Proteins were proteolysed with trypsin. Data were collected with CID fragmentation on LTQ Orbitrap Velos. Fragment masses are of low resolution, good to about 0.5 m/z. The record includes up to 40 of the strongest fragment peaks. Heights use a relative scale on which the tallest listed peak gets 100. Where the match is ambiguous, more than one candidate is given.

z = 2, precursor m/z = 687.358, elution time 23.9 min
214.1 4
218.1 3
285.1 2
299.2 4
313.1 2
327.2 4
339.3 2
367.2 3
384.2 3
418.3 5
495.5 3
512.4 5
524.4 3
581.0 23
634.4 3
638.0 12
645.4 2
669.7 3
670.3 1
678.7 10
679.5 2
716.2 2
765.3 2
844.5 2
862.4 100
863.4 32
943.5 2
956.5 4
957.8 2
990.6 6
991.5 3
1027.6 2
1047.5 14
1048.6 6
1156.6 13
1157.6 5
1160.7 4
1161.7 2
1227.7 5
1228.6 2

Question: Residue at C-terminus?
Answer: Lysine, K.

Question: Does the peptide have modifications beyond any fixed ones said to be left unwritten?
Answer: None.

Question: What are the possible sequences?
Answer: VNLGKPMSEAEAK
Estimated confidence: high, 99%

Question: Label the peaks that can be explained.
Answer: 214.1 (b2), 218.1 (y2), 299.2 (a3), 327.2 (b3), 367.2 (b4-NH3), 384.2 (b4), 418.3 (y4), 495.5 (b5-NH3), 512.4 (b5), 524.4 (y10^2+), 581.0 (y11^2+), 634.4 (y6), 638.0 (y12^2+), 678.7 (precursor-H2O^2+), 844.5 (y8-H2O), 862.4 (y8), 863.4 (y8 iso1), 956.5 (b9), 990.6 (y9), 991.5 (y9 iso1), 1027.6 (b10), 1047.5 (y10), 1048.6 (y10 iso1), 1156.6 (b11), 1157.6 (b11 iso1), 1160.7 (y11), 1161.7 (y11 iso1), 1227.7 (b12), 1228.6 (b12 iso1)